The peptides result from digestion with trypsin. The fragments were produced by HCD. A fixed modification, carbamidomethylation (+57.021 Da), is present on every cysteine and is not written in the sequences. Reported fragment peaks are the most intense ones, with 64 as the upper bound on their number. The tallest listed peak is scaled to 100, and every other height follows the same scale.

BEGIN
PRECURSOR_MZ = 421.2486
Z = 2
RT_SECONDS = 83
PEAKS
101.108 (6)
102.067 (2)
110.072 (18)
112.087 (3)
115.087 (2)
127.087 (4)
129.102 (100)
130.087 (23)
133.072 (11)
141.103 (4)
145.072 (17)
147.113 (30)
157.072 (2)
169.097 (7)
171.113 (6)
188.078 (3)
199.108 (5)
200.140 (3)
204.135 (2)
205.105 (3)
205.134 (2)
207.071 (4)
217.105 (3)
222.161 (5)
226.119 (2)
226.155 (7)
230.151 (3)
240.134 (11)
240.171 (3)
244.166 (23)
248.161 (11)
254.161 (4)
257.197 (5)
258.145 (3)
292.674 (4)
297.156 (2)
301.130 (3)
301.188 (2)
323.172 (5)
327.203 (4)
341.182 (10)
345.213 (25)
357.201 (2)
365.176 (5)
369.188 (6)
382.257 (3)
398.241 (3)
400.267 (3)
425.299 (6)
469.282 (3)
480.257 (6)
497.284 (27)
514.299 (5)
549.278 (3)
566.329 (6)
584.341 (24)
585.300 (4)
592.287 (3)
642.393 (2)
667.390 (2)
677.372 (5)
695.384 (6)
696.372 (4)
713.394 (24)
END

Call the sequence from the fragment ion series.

The precursor at m/z 421.2486, charge 2+, has a neutral mass of 840.483 Da.

y series, C-terminal end first, starting from the mass of water plus a proton (19.018):
y1 147.113: +128.095 = K
y2 248.161: +101.048 = T
y3 345.213: +97.052 = P
y? 713.394: +368.181 = a gap that this step does not resolve
The last y ion falls 128.10 short of MH+, which corresponds to K

In the b series, reading runs from the N-terminus and begins at a proton (1.007):
b2 226.155: +225.148 = a gap that fits K + P (order open)
b3 382.257: +156.102 = R
b4 497.284: +115.027 = D
b6 695.384: +198.100 = a gap that fits P + T (order open)
End of the b ladder to MH+ - H2O: 128.10 = K

Given the precursor mass, the b ion at 226.155 and the y ion at 713.394 break bonds that are 97.05 apart: P

The matched peptide is KPRDPTK, calculated mass 840.482 Da.

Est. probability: 99%
Peak identities: 101.108 a1, 112.087 immonium R-NH3, 129.102 y1-H2O, 130.087 y1-NH3, 147.113 y1, 226.155 b2, 230.151 y2-H2O, 248.161 y2, 327.203 y3-H2O, 345.213 y3, 357.201 y6 2+, 369.188 int(PRD), 382.257 b3, 480.257 b4-NH3, 497.284 b4, 667.390 a6, 677.372 b6-H2O, 695.384 b6, 696.372 y6-NH3, 713.394 y6